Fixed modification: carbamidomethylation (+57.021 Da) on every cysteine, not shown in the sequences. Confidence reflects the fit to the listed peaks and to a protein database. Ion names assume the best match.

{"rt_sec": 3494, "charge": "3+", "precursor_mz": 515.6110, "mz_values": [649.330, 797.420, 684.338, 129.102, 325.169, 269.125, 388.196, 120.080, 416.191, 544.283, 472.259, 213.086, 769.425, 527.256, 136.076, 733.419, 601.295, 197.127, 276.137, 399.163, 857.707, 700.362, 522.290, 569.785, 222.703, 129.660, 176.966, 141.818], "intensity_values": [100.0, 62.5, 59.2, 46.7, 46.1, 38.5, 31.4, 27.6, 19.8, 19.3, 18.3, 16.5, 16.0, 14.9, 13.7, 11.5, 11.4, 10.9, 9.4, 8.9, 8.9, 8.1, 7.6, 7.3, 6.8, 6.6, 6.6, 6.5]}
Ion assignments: 649.33 is y6+, 325.17 is y6++, 276.14 is b2+, 472.26 is b4+, 684.34 is b6+, 797.42 is b7+, 733.42 is b7-CH4SO+, 769.43 is a7+, 197.13 is int. PV, 213.09 is int. PD, 269.13 is int. PGN, 416.19 is int. PGNF, 522.29 is int. PVPDL, 544.28 is int. PGNFK, 120.08 is F immonium
Candidate: M(ox)KPVPDLVPGNFKS 0.90
Modified residues: oxidation on M1 | Elemental formula: C70H113N17O20S | Mass error: +2.8 ppm | Intensity explained: 72% | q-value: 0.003 | From protein: Fibrinogen alpha chain (FGA, P02671) | Species: Homo sapiens | Cleavage: one end was not made by the enzyme | Order not shown by the fragments: M1-K2, P3-V4, P5-D6, P9-S14

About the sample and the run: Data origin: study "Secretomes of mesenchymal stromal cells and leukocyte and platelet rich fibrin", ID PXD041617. The sample is from Homo sapiens. Sample conditions: material: L-PRF conditioned medium; extract: conditioned medium, 3 kDa ultrafiltration. Enzyme used for proteolysis: trypsin. Which instrument and fragmentation? LTQ Orbitrap Elite and HCD.